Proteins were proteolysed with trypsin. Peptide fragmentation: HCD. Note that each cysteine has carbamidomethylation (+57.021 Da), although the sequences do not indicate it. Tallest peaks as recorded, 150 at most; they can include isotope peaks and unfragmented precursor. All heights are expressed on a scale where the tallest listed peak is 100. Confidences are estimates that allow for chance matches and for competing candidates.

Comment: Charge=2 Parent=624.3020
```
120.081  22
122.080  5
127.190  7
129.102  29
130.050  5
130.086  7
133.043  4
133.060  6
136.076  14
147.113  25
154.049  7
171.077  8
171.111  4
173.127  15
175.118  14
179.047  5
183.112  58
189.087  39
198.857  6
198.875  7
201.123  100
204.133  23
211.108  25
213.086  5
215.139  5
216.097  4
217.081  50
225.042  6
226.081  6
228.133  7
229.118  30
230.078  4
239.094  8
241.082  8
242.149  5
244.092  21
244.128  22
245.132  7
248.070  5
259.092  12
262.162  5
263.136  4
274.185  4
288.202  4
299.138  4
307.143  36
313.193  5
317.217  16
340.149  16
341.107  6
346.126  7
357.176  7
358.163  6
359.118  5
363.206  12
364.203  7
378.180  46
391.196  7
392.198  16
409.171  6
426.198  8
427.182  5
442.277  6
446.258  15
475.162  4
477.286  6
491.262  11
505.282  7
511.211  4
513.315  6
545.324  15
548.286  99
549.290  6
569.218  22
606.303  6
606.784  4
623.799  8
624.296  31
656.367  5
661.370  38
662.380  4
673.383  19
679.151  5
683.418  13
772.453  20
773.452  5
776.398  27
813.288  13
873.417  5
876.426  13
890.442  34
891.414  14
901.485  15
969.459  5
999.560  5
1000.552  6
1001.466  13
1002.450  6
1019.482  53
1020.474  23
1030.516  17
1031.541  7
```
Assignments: y1-18 129.102, y1-17 130.086, immonium C(cam) 133.043, y1 147.113, int(IG) 171.111, a2 201.123, b2-18 211.108, int(EN-28) 216.097, int(EN-18) 226.081, b2 229.118, int(ND) 230.078, int(GLA) 242.149, int(EN) 244.092, y2 307.143, b3-18 340.149, int(END-18) 341.107, b3 358.163, int(END) 359.118, y3 378.180, y4 491.262, y5 548.286, y5 isotope 549.290, b5-18 569.218, prec^2 624.296, y6 661.370, y6 isotope 662.380, y7 776.398, y8-17 873.417, y8 890.442, y9-18 1001.466, y9-17 1002.450, y9 1019.482
ID: EVENDIGLACK (secure)
Modified residues: only the fixed ones; Chemical formula: C51H86N14O20S; Monoisotopic mass: 1246.5864 Da; Bonds covered: 9 of 10; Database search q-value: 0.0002; Stretches of unproven order: E1-V2
Likely interfering peptide: SEEEVQVEIGK, 2+, precursor 623.81. Ions: y2 204.133, b2 217.081, y3 317.217, b3 346.126, y4 446.258, y6 673.383, y7 772.453